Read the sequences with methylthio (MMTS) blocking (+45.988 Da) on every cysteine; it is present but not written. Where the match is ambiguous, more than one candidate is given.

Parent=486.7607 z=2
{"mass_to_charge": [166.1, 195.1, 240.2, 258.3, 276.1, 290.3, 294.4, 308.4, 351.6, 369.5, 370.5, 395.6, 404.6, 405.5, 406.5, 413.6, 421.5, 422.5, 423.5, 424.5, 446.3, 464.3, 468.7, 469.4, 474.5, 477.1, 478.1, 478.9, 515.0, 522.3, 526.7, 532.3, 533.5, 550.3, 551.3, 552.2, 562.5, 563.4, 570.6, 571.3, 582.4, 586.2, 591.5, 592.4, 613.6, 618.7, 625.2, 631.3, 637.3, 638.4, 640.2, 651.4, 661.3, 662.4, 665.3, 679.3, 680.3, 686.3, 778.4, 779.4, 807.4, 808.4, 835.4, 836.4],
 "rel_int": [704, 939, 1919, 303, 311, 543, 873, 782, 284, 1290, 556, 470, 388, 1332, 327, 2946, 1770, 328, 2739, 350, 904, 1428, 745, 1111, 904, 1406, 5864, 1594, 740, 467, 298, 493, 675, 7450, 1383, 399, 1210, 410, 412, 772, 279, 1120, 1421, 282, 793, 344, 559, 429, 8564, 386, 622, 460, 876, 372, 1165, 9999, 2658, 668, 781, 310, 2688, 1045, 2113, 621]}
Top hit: HGLLEEKF
Confidence: 99%
PTMs: none; Chemical formula: C45H69N11O13; Calculated mass: 971.5076 Da; Precursor mass error: -0.8 ppm; Explained intensity: 46%; Backbone bonds with an ion: 6 of 7; Source protein: Translationally-controlled tumor protein homolog (BEMITA_LOCUS11812, A0A9P0F8A6); Protein positions: 165-172
Peaks accounted for: 166.1 = y1 +F | 665.3 = y5 | 778.4 = y6 +L | 835.4 = y7 +G | 195.1 = b2 +HG | 550.3 = b5 +LLE | 679.3 = b6 +E | 807.4 = b7 +K | 290.3 = b3-H2O | 532.3 = b5-H2O | 661.3 = b6-H2O | 522.3 = a5 | 478.1 = prec-H2O^2+ | 551.3 = b5 isotope | 662.4 = b6-H2O isotope | 680.3 = b6 isotope | 808.4 = b7 isotope | 836.4 = y7 isotope

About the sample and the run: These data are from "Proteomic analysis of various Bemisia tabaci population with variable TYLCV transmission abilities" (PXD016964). In terms of species, the sample is from Bemisia tabaci. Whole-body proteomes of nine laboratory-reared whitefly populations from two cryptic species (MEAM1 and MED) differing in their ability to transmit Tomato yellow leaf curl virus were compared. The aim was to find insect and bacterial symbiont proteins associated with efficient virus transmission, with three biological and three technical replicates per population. Experimental condition: material: whole adult insects; medium: cotton seedlings. enzyme=trypsin. The peptides were measured on LTQ Orbitrap Velos. Fragment m/z values are accurate only to about 0.5.